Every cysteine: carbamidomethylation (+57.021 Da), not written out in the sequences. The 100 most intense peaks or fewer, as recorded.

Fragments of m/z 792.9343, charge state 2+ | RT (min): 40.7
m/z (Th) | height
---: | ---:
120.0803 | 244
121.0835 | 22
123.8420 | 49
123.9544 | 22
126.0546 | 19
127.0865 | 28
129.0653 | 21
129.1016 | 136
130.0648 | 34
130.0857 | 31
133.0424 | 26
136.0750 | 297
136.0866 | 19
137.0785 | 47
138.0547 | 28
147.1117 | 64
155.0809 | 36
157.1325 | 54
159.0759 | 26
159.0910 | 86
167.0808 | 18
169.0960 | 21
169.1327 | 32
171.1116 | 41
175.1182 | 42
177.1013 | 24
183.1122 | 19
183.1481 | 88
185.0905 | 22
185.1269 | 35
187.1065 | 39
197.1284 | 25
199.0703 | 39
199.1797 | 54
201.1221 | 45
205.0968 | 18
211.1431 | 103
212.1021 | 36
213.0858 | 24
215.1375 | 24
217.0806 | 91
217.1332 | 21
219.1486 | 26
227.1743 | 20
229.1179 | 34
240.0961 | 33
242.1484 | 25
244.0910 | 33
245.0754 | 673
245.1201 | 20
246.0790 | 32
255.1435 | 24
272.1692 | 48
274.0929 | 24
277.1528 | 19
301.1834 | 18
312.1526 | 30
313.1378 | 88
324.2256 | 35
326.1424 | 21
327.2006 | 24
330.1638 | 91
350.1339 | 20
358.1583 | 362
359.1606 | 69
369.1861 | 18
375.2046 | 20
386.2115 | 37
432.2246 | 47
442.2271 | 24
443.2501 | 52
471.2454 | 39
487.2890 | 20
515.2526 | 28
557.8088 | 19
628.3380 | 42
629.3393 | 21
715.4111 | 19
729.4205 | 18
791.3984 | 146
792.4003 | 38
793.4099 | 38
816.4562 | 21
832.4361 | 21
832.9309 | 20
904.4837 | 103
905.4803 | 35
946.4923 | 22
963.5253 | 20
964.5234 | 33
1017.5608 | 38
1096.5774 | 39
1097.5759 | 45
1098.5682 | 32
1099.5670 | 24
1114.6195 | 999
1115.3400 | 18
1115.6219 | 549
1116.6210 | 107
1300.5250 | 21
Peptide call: N[+0.9840]ELIPLIYLENPR
Posterior probability: 98%
Molecular formula: C73H117N17O22; Precursor error: -1.2 ppm; Backbone bonds with an ion: 10 of 12; From protein: Pregnancy zone protein (PZP, P20742); Taxon: Homo sapiens; Measured neutral mass: 1583.854 Da; Order not shown by the fragments: N1-E2, I7-Y8
Explained peaks:
136.0750	Imm-Y
137.0785	Imm-Y iso1
175.1182	y1
183.1481	internal-IP-CO
199.1797	internal-LI-CO
211.1431	internal-IP
212.1021	internal-NP
217.0806	a2
227.1743	internal-LI
244.0910	internal-EN
245.0754	b2
246.0790	b2 iso1
255.1435	y2-NH3
272.1692	y2
277.1528	internal-IY
324.2256	internal-LIP
330.1638	a3
358.1583	b3
359.1606	b3 iso1
369.1861	y3-NH3
386.2115	y3
443.2501	a4
471.2454	b4
487.2890	internal-PLIY
515.2526	y4
557.8088	y9^2
628.3380	y5
629.3393	y5 iso1
904.4837	y7
905.4803	y7 iso1
1017.5608	y8
1114.6195	y9
1115.6219	y9 iso1
1116.6210	y9 iso2

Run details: Source organism: Homo sapiens. Digested with trypsin. Precursors were fragmented using HCD; instrument: Q Exactive HF.